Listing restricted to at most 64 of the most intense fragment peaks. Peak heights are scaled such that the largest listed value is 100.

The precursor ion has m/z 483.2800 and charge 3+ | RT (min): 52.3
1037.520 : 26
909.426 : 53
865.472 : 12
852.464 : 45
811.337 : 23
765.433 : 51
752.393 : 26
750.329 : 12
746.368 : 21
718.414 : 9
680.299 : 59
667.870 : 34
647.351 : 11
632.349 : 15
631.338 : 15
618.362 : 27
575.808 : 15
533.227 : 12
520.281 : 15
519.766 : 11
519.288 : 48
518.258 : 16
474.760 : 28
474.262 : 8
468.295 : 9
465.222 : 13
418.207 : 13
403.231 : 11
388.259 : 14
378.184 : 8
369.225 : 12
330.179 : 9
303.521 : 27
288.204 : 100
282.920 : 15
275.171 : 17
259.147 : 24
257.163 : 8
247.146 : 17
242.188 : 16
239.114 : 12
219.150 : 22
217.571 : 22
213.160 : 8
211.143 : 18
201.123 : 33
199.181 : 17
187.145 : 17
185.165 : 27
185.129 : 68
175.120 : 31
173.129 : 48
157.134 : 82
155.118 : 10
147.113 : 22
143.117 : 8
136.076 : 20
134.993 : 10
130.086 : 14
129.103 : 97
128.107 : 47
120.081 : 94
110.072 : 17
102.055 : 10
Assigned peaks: 175.120 y1 | 288.204 y2 | 403.231 y3 | 518.258 y4 | 631.338 y5 | 746.368 y6 | 909.426 y7 | 1037.520 y8 | 575.808 y9^2+ | 632.349 y10^2+ | 667.870 y11^2+ | 185.129 b2 | 157.134 a2 | 136.076 immonium Y
Interpretation: IALLKYDIDDIR 99%
Molecular formula: C66H110N16O20
Mass error: +6.9 ppm
Share of listed intensity explained: 31%
Bond coverage: 11 of 11
Measured neutral mass: 1446.818 Da
Stretches of unproven order: none

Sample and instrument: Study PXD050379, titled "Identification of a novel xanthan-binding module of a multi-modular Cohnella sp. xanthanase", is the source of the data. In terms of species, the sample is from Cohnella sp. Conditions of this sample: strain: 56 VKM B-36720; genome: JAZDQE000000000; material: culture supernatant (secretome); extract: in-gel tryptic digest. The peptides result from digestion with trypsin. Spectra from Q Exactive HF, fragmentation method HCD.